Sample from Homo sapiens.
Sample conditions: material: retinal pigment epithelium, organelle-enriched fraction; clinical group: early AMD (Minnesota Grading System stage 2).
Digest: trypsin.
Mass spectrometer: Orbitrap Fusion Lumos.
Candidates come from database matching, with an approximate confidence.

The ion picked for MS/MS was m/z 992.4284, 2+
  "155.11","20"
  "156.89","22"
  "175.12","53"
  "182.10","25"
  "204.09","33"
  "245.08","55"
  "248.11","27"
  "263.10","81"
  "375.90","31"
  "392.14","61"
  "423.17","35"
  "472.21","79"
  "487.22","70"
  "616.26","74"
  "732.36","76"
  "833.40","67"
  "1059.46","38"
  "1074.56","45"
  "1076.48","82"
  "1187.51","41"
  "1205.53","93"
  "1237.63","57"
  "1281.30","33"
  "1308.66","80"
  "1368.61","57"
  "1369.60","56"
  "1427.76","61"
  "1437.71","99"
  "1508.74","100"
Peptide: [Gln->pyro-Glu]-QIFDEYENETFLC[Carbamidomethyl]HR
Chance of being right: 99%
Calculated mass: 1982.8469 Da
Bonds covered: 8 of 14
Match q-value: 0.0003
Protein's organism: Homo sapiens
Assignments: 175.12 y(1); 472.21 y(3); 732.36 y(5); 833.40 y(6); 1076.48 y(8); 1205.53 y(9); 1368.61 y(10); 487.22 b(4); 616.26 b(5); 1059.46 y(8)-NH3; 1187.51 y(9)-H2O; 245.08 internal-DE; 263.10 internal-FD; 392.14 internal-FDE